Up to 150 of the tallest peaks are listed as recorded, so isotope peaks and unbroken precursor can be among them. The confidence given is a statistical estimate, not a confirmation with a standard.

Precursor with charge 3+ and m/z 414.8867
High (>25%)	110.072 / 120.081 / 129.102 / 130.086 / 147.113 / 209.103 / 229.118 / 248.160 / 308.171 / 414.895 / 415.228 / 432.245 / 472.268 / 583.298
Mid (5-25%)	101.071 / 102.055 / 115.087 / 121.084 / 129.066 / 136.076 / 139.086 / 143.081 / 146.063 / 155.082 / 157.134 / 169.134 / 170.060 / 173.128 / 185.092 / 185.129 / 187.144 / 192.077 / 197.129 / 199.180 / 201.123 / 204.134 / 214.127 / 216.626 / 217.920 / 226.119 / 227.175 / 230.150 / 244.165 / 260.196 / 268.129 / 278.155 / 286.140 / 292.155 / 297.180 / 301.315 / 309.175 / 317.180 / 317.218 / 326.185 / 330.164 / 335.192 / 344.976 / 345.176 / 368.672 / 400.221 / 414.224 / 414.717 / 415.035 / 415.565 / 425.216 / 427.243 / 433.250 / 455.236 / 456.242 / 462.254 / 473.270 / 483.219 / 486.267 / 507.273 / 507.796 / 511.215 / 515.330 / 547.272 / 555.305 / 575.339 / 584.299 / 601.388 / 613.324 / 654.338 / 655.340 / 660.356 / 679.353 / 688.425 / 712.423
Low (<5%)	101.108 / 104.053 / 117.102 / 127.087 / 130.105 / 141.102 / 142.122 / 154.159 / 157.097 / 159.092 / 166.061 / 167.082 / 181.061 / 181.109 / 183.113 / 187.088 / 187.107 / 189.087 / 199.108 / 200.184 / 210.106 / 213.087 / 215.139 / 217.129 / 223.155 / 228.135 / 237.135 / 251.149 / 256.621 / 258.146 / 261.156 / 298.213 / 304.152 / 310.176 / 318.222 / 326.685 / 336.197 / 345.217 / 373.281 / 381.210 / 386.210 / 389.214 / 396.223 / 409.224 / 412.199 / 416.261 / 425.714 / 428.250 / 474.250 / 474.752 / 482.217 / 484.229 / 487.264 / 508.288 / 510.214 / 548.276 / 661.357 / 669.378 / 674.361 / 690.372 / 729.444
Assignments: 147.113 y1 +K, 248.160 y2 +T, 335.192 y3 +S, 432.245 y4 +P, 216.626 y4++, 547.272 y5 +D, 660.356 y6 +I, 209.103 b2 +AH, 308.171 b3 +V, 455.236 b4 +F, 583.298 b5 +Q, 292.155 b5++, 129.102 y1-H2O, 130.086 y1-NH3, 230.150 y2-H2O, 317.180 y3-H2O, 679.353 b6-NH3, 181.109 a2, 427.243 a4, 555.305 a5, 157.097 int. PS-CO, 167.082 int. PS-H2O, 185.092 int. PS, 189.087 int. ST, 201.123 int. ID-CO, 213.087 int. DP, 229.118 int. ID, 237.135 int. HV, 268.129 int. PST-H2O, 286.140 int. PST, 101.071 immonium Q, 101.108 immonium K, 110.072 immonium H, 120.081 immonium F, 121.084 immonium F iso1, 130.105 y1-H2O iso1, 210.106 b2 iso1, 217.129 y4++ iso1, 309.175 b3 iso1, 310.176 b3 iso2, 336.197 y3 iso1, 428.250 a4 iso1, 433.250 y4 iso1, 456.242 b4 iso1, 548.276 y5 iso1, 584.299 b5 iso1, 661.357 y6 iso1
Potential peptides:
1) AHVFQIDPSTK (prob. 99%)
Formula: C56H87N15O17; Error: -1.7 ppm; Bonds covered: 9 of 10; Source protein: Homer protein homolog 2 (Homer2, Q9QWW1); Protein positions: 11-21; Observed mass: 1241.638 Da; Residues the ladder does not order: A1-H2

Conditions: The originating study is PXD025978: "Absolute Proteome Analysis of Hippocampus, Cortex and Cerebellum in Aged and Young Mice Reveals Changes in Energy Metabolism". The sample comes from Mus musculus. Sample conditions: strain: C57BL/10J; extract: SDS lysate, MED FASP LysC and trypsin digest. The peptides come from proteins digested with trypsin. Which instrument and fragmentation? Q Exactive HF and HCD.